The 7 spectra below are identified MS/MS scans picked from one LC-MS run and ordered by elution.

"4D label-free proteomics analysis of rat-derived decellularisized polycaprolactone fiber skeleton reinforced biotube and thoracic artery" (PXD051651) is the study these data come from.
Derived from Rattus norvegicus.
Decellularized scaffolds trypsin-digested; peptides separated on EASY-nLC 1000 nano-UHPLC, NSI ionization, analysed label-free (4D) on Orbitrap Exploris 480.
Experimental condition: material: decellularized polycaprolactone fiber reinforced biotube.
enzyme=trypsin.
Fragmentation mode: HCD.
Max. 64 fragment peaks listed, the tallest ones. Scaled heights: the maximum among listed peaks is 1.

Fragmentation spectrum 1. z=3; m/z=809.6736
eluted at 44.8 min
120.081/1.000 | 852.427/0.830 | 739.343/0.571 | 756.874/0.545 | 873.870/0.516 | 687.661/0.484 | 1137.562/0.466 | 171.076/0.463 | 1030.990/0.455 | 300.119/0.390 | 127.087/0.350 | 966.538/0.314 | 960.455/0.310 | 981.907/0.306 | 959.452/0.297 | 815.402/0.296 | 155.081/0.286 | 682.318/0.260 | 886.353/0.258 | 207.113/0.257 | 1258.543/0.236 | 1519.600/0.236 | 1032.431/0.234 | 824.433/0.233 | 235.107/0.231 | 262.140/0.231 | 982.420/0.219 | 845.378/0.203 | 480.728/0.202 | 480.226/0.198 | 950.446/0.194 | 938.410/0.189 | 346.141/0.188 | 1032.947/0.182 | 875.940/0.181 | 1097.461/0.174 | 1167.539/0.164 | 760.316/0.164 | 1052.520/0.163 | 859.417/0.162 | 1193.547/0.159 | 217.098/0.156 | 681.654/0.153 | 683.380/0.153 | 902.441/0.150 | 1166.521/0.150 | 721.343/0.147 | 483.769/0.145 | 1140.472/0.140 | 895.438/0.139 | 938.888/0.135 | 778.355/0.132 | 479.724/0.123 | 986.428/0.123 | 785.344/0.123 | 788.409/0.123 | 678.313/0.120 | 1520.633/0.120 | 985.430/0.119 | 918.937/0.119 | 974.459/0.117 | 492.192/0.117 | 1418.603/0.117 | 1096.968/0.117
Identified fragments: 262.140 y2+; 492.192 y4+; 886.353 y7+; 985.430 y8+; 1258.543 y10+; 1519.600 y12+; 760.316 y12++; 845.378 y14++; 873.870 y15++; 938.410 y16++; 981.907 y17++; 1032.431 y18++; 1096.968 y19++; 1140.472 y20++; 235.107 b2+; 217.098 b2-H2O+; 346.141 b3-H2O+; 207.113 a2+; 120.081 immonium F; 986.428 y8+ isotope; 1097.461 y19++ isotope
Proposed peptides:
- FSETSEGGITC[+57.0215]SWVEHQDDDK, 0.99
Mass error: +0.9 ppm; Order taken from the database: G8-I9, T10-C11, S12-W13, E15-Q17, D20-K21

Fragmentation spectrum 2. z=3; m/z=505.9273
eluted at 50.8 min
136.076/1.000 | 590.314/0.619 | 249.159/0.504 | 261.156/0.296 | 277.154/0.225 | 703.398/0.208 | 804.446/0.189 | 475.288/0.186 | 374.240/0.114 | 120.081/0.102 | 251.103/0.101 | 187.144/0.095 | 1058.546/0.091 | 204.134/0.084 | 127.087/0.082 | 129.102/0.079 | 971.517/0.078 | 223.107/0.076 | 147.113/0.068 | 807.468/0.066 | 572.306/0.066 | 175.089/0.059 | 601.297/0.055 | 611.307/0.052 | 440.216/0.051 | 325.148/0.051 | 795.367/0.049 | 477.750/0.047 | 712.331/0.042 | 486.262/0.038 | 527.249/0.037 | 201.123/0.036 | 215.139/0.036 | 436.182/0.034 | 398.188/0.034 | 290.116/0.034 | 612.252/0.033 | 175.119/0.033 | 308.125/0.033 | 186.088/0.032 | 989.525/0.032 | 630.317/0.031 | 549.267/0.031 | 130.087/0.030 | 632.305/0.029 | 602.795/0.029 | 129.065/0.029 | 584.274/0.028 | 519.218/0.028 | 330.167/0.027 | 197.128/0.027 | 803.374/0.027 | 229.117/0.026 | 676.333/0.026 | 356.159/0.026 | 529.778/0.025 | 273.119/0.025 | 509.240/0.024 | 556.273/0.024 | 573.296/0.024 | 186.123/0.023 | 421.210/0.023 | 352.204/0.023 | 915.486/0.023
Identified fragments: 147.113 y1+; 204.134 y2+; 261.156 y3+; 374.240 y4+; 475.288 y5+; 590.314 y6+; 703.398 y7+; 352.204 y7++; 804.446 y8+; 989.525 y10+; 277.154 b2+; 440.216 b3+; 527.249 b4+; 584.274 b5+; 712.331 b6+; 129.102 y1-H2O+; 130.087 y1-NH3+; 186.123 y2-H2O+; 572.306 y6-H2O+; 915.486 y9-NH3+; 971.517 y10-H2O+; 486.262 y10-H2O++; 1058.546 y11-H2O+; 529.778 y11-H2O++; 611.307 y12-H2O++; 509.240 b4-H2O+; 795.367 b7-H2O+; 249.159 a2+; 556.273 a5+; 186.088 GQ internal; 187.144 TL-CO internal; 197.128 TL-H2O internal; 201.123 LD-CO internal; 215.139 TL internal; 223.107 YS-CO internal; 229.117 LD internal; 251.103 YS internal; 273.119 SGQ internal; 308.125 YSG internal; 330.167 TLD internal; 421.210 LYSG internal; 436.182 YSGQ internal; 136.076 immonium Y
Proposed peptides:
- YLYSGQTLDTLGGK, 0.99
Mass error: -1.1 ppm; Protein's organism: Rattus norvegicus; Order taken from the database: Y1-L2

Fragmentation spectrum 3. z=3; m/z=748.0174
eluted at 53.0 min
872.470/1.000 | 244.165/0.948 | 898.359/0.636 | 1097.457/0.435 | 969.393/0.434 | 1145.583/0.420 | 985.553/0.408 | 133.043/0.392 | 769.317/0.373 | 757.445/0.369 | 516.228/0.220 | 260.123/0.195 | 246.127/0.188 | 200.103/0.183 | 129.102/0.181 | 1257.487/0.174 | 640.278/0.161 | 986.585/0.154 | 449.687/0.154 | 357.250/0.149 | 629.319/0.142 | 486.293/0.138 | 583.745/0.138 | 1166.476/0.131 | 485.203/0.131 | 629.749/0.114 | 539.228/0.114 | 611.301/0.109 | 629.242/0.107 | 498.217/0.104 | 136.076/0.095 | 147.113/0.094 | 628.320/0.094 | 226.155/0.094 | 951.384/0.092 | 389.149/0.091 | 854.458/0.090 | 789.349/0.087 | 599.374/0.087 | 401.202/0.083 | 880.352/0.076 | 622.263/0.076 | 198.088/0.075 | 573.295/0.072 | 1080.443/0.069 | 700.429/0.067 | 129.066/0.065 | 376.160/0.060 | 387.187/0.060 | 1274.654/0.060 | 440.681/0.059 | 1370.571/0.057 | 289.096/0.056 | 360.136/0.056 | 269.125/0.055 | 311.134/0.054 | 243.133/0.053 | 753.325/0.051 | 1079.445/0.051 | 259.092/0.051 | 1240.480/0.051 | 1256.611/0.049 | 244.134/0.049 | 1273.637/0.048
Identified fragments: 147.113 y1+; 244.165 y2+; 357.250 y3+; 486.293 y4+; 599.374 y5+; 700.429 y6+; 757.445 y7+; 872.470 y8+; 985.553 y9+; 1145.583 y10+; 573.295 y10++; 1273.637 y11+; 376.160 b3+; 539.228 b4+; 640.278 b5+; 769.317 b6+; 898.359 b7+; 449.687 b7++; 969.393 b8+; 485.203 b8++; 1097.457 b9+; 1257.487 b10+; 629.242 b10++; 1370.571 b11+; 129.102 y1-H2O+; 226.155 y2-H2O+; 854.458 y8-H2O+; 1256.611 y11-NH3+; 628.320 y11-H2O++; 622.263 b5-H2O+; 880.352 b7-H2O+; 440.681 b7-H2O++; 951.384 b8-H2O+; 1079.445 b9-H2O+; 1080.443 b9-NH3+; 200.103 AQ internal; 243.133 IE internal; 259.092 EE internal; 289.096 QC[+57.0215] internal; 360.136 AQC[+57.0215] internal; 387.187 IDGT internal; 389.149 C[+57.0215]ID internal; 401.202 GTIE internal; 133.043 immonium C(cam); 136.076 immonium Y; 629.749 b10++ isotope
Proposed peptides:
- KC[+57.0215]SYTEEAQC[+57.0215]IDGTIEIPK, 0.99
Mass error: +0.5 ppm; Protein's organism: Rattus norvegicus; Order taken from the database: K1-S3

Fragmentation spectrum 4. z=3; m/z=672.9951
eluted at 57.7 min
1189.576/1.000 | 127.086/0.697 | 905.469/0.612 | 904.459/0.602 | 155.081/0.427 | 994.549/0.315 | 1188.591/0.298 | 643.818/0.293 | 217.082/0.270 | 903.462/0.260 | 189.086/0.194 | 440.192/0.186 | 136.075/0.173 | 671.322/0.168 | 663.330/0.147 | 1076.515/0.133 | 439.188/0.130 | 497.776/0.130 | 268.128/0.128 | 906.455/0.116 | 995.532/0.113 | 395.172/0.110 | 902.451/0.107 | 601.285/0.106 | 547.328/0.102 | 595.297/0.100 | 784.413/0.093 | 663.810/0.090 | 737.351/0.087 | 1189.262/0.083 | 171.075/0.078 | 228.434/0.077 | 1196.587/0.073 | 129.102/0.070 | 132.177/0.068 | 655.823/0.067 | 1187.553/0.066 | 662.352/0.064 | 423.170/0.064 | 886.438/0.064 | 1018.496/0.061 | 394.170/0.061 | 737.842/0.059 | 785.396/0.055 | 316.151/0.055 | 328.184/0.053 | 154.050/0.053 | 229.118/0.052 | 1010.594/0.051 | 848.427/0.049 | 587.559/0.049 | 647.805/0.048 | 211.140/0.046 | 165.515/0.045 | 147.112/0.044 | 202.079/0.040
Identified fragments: 147.112 y1+; 671.322 y6+; 784.413 y7+; 994.549 y9+; 497.776 y9++; 1196.587 y11+; 655.823 y12++; 737.351 y13++; 217.082 b2+; 316.151 b3+; 129.102 y1-H2O+; 785.396 y14-NH3++; 189.086 a2+; 136.075 immonium Y
Proposed peptides:
- SEVDLYNSDPLIC[+57.0215]HAGVK, 0.99
Mass error: +0.6 ppm; Protein's organism: Rattus norvegicus; Order taken from the database: S1-E2, D4-L5, S8-D9, P10-L11, C13-V17

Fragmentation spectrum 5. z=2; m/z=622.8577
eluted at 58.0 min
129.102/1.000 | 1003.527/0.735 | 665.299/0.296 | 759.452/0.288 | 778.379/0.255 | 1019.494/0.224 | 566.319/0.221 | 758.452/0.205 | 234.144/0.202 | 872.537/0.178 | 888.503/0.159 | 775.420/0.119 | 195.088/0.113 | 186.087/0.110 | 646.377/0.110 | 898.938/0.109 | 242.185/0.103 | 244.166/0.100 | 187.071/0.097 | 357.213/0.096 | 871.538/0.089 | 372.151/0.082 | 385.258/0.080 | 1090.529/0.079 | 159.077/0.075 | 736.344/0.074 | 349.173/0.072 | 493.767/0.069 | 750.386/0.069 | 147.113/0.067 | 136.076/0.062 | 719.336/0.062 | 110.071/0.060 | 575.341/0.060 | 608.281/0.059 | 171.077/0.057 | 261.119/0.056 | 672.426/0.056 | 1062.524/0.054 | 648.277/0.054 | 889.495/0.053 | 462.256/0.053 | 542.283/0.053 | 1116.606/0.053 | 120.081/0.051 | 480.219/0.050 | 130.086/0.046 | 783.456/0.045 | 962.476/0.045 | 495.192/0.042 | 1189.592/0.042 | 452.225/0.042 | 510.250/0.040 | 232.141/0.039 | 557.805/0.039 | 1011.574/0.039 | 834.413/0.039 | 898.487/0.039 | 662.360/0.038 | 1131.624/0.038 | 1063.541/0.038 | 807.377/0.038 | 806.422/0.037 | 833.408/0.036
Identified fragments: 385.258 y3+; 888.503 y8+; 1003.527 y9+; 1116.606 y10+; 242.185 b2+; 357.213 b3+; 120.081 immonium F
Proposed peptides:
- KIDAAVFDPLR, 0.90
Mass error: +6.7 ppm; Protein's organism: Rattus norvegicus; Order taken from the database: A4-D8, P9-R11

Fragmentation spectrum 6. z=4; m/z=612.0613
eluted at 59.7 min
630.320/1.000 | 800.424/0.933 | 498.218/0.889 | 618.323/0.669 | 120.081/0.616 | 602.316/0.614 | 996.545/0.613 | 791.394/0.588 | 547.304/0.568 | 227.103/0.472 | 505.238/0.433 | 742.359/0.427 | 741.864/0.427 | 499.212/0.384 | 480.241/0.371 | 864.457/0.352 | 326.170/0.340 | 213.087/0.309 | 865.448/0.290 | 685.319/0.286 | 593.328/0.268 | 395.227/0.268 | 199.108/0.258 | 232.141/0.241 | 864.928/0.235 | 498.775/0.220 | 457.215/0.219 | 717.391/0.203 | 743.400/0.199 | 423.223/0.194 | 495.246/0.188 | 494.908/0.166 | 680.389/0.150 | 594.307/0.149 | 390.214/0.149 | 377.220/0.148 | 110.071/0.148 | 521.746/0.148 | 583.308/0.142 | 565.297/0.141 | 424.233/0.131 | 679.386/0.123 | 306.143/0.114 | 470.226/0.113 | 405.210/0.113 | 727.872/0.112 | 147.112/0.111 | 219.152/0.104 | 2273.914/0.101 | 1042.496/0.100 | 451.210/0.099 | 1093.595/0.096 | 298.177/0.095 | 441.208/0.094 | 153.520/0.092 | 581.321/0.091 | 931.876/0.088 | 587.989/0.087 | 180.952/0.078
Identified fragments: 390.214 y3+; 505.238 y4+; 618.323 y5+; 717.391 y6+; 864.457 y7+; 547.304 y14+++; 1042.496 b9+; 521.746 b9++; 685.319 b12++; 457.215 b12+++; 741.864 b13++; 494.908 b13+++; 791.394 b14++; 864.928 b15++; 110.071 immonium H; 120.081 immonium F; 495.246 b13+++ isotope; 742.359 b13++ isotope
Proposed peptides:
- HGKPEC[+57.0215]PVHPTELVFVLDQSR, 0.90
Mass error: -4.5 ppm; Protein's organism: Rattus norvegicus; Order taken from the database: H1-P7, V8-H9, P10-E12, Q19-R21

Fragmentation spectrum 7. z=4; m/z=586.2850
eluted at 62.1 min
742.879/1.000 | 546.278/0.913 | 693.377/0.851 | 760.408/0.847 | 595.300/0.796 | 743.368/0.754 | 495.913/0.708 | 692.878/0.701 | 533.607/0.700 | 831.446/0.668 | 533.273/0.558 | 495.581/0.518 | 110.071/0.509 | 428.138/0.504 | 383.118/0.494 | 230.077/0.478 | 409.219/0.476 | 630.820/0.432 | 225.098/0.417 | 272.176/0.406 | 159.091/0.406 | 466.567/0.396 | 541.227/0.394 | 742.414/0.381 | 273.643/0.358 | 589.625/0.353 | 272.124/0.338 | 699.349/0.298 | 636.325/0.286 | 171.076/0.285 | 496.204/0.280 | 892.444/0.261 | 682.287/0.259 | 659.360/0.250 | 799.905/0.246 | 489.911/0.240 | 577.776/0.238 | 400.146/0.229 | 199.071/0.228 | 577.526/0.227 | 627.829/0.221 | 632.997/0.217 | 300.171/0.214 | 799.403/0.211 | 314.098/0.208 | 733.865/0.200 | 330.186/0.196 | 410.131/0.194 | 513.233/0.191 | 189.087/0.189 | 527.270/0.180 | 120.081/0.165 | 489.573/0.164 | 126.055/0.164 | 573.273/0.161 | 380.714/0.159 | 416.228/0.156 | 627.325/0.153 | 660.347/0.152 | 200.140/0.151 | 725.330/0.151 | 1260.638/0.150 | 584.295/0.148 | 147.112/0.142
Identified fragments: 409.219 y3+; 546.278 y4+; 273.643 y4++; 659.360 y5+; 330.186 y5++; 760.408 y6+; 380.714 y6++; 831.446 y7+; 416.228 y7++; 1260.638 y11+; 630.820 y11++; 699.349 y12++; 466.567 y12+++; 495.581 y13+++; 799.403 y14++; 533.273 y14+++; 892.444 y15++; 595.300 y15+++; 632.997 y16+++; 733.865 y13-H2O++; 199.071 b2-H2O+; 314.098 b3-H2O+; 428.138 b4-H2O+; 541.227 b5-H2O+; 189.087 a2+; 225.098 SH internal; 230.077 DN internal; 272.176 IW-CO internal; 300.171 IW internal; 110.071 immonium H; 120.081 immonium F; 159.091 immonium W; 495.913 y13+++ isotope; 533.607 y14+++ isotope; 799.905 y14++ isotope
Proposed peptides:
- ESDNIWISHSENVATLHFSR, 0.99
Mass error: +0.9 ppm; Order taken from the database: E1-N4, S10-V13, F18-R20